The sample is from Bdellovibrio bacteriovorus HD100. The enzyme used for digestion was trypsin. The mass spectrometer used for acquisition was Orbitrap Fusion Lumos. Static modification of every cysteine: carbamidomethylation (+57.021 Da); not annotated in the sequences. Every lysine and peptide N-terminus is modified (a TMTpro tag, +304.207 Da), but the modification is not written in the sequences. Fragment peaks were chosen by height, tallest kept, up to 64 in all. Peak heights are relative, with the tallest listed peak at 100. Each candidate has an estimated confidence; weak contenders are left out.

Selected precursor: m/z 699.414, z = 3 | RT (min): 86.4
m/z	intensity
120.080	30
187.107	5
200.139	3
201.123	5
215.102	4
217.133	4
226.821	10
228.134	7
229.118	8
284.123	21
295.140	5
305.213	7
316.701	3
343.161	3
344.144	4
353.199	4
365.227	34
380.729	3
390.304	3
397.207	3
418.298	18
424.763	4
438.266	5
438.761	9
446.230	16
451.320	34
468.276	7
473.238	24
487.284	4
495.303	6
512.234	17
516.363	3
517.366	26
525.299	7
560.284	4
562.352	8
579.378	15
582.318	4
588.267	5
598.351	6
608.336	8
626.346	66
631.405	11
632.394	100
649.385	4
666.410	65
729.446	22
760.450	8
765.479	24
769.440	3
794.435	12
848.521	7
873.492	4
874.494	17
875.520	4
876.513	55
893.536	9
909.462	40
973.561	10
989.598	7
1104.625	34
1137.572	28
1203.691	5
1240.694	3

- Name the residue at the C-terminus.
  The residue is lysine (K).

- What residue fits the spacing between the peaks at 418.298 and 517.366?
  The step is 99.068; valine (V) has residue mass 99.068 and matches it.

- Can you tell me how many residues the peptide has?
  It has 13 residues.

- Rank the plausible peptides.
  LVDPFLDVQVSQK
Probability: 99%
Alternatives: none

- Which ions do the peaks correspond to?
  [(120.080, "immonium F"), (187.107, "internal VS"), (200.139, "internal VQ-CO"), (201.123, "internal LD-CO"), (215.102, "internal VD"), (228.134, "internal VQ"), (229.118, "internal LD"), (305.213, "intact tag"), (343.161, "internal DVQ"), (390.304, "a1"), (418.298, "b1"), (438.266, "y5-H2O^2+"), (438.761, "y5-NH3^2+"), (451.320, "y1"), (473.238, "internal DPFL"), (517.366, "b2"), (562.352, "y2-NH3"), (579.378, "y2"), (632.394, "b3"), (649.385, "y3-NH3"), (666.410, "y3"), (729.446, "b4"), (765.479, "y4"), (848.521, "a5"), (875.520, "y5-H2O"), (876.513, "b5"), (893.536, "y5"), (989.598, "b6"), (1104.625, "b7"), (1203.691, "b8")]

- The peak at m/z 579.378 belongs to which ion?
  At m/z 579.378: y2, corresponding to the last 2 residues (QK), charge 1+.